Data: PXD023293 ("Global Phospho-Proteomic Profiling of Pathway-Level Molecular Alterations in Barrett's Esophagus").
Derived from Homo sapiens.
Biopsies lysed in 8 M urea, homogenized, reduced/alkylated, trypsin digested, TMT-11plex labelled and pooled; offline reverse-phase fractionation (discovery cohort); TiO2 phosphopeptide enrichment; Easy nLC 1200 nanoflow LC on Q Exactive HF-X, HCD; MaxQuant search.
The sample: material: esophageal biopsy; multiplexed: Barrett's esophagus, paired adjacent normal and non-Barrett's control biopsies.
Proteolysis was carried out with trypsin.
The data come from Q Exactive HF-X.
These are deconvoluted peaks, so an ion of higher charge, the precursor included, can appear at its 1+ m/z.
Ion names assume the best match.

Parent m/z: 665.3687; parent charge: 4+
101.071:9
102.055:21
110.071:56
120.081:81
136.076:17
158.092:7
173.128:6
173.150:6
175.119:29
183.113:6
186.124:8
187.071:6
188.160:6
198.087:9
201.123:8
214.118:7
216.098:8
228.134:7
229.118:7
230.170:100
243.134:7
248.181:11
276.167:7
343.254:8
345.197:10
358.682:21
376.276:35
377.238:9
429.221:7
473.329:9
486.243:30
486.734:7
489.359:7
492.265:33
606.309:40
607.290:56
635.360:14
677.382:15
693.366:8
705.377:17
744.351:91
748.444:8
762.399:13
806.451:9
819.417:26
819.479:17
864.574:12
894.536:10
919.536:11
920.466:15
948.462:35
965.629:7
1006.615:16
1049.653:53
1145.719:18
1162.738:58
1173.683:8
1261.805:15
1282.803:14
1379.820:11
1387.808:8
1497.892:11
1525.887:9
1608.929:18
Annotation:
| m/z | ion |
|---|---|
| 376.276 | y1 +K[TMT6plex] |
| 864.574 | y3 +MK[TMT6plex] |
| 1049.653 | y5 +GQ |
| 1162.738 | y6 +I |
| 1261.805 | y7 +V |
| 377.238 | b1 +[TMT6plex]-F |
| 492.265 | b2 +D |
| 606.309 | b3 +N |
| 705.377 | b4 +V |
| 762.399 | b5 +G |
| 819.417 | b6 +G |
| 948.462 | b7 +E |
| 1145.719 | y6-NH3 |
| 677.382 | a4 |
| 920.466 | a7 |
| 214.118 | int. VGG |
| 101.071 | immonium Q |
| 102.055 | immonium E |
| 120.081 | immonium F |
| 230.170 | tag ion |
Top hit: [TMT6plex]-FDNVGGEFSNTVIGQMK[TMT6plex]K[TMT6plex] (confidence 99%)
Elemental formula: C110[13C]12H195N26[15N]3O34S; Monoisotopic mass: 2657.4456 Da; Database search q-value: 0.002; Protein: Prostaglandin reductase 1 (PTGR1, Q14914); Protein positions: 215-232; Termini: one end was not made by the enzyme; Order taken from the database: F8-T11, G14-Q15, M16-K17